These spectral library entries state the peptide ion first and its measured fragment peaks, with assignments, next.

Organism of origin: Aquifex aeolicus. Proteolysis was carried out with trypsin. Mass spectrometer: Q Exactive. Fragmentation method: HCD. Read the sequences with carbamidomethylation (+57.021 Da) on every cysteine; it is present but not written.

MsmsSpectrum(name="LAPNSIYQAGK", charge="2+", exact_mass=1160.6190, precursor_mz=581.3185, mz=[157.133,175.118,183.113,186.123,187.144,197.091,199.070,201.123,212.103,214.118,215.139,216.098,226.082,229.118,243.108,244.093,310.175,325.150,328.124,340.186,342.175,344.145,347.193,358.136,363.187,367.197,369.140,379.198,421.208,439.215,462.254,465.257,476.236,480.251,480.745,489.255,502.337,566.293,575.345,589.317,620.350,631.377,649.357,690.365,702.410,703.422,718.362,719.435,720.393,766.407,773.449,803.454,819.461,880.450,917.493,930.495,931.466,932.453,947.521,948.419,949.445,977.508,1047.483,1056.519], intensity=[20,20,14,16,51,18,16,41,27,27,22,37,33,39,23,42,28,16,21,22,38,34,19,14,39,14,34,25,15,18,16,13,14,13,27,100,14,35,18,24,27,22,72,41,42,19,29,22,84,36,34,17,38,40,38,23,20,48,16,48,15,32,35,21], label=["a2","","","y2-H2O","","","","","","","","","","","","","","","","","","","","","","","","b4-NH3","","","","","","y9-H2O++","y9-NH3++","y9++","","y5","","","","","","","","","","","","y7","","","","y8","","","","","","","","y9","",""])
Match confidence: 0.99

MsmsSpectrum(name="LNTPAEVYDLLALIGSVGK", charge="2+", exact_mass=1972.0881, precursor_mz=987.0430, mz=[169.097,183.113,199.108,201.088,204.135,211.109,213.088,213.159,215.102,215.138,216.097,228.134,243.134,252.135,270.145,298.140,303.201,329.181,369.216,390.237,397.208,399.187,427.183,439.230,447.256,480.244,498.253,532.278,543.276,560.343,608.301,609.287,626.312,673.424,675.297,707.364,725.379,744.468,745.462,772.383,789.399,801.440,822.960,857.550,864.486,873.486,873.990,901.460,915.496,970.627,972.502,1085.653,1099.546,1198.659,1217.644,1218.665,1248.724,1274.687,1316.622,1347.792,1476.832,1547.863,1548.834,1644.920], intensity=[21,10,8,8,20,10,9,8,8,8,12,58,10,10,9,42,10,26,11,8,27,11,9,8,62,15,14,8,8,35,13,9,10,21,17,13,8,41,12,9,8,8,31,33,18,10,14,12,9,25,22,48,8,8,16,16,100,8,8,44,27,17,8,48], label=["internal PA","","internal TP","internal AE","y2","b2-NH3","","","","","internal NT","b2","","internal TPA-H2O","internal TPA","internal PAE","y3","b3","","y4","internal PAEV","internal TPAE","","","y5","b5-NH3","","","","y6","b6-H2O","b6-NH3","b6","y7","internal PAEVYD","b7-H2O","b7","y8","","","","","y16++","y9","y17-H2O++","y17++","y17++ iso1","","","y10","","y11","b10-NH3","","","","y12","","","y13","y14","y15","","y16"])
Match confidence: 0.90

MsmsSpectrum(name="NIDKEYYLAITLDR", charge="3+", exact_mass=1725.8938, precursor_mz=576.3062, mz=[157.133,158.092,159.076,159.091,169.133,171.113,175.119,183.113,185.128,186.087,187.071,187.107,187.144,197.128,200.139,201.124,215.103,215.139,221.083,226.119,228.135,229.118,233.165,239.095,243.135,244.165,258.108,258.146,273.120,276.155,285.011,290.149,299.061,299.171,355.070,364.227,373.082,386.206,388.195,403.231,405.219,415.038,418.995,456.180,462.284,504.278,617.363,671.311,676.348,688.399,699.294,706.841,727.446,746.383,763.368,764.382,801.484,814.410,823.411,826.518,892.467,923.570,926.422,936.495], intensity=[14,7,6,9,33,11,29,6,10,6,6,31,7,27,29,35,17,14,7,8,13,8,6,23,7,10,7,7,10,11,14,5,20,8,100,42,7,8,5,11,8,11,12,6,10,63,47,9,12,54,5,6,81,7,16,9,11,6,12,6,6,34,24,8], label=["","y1-NH3","","","","","y1","","","","","","","","a2","","","","","","b2","","","","","","","","y2-NH3","","","y2","","","","","","y3-NH3","","y3","","","","internal EYY","","y4","y5","","","y6","","","","","b6","","y7","","","","","","b7",""])
Match confidence: 0.99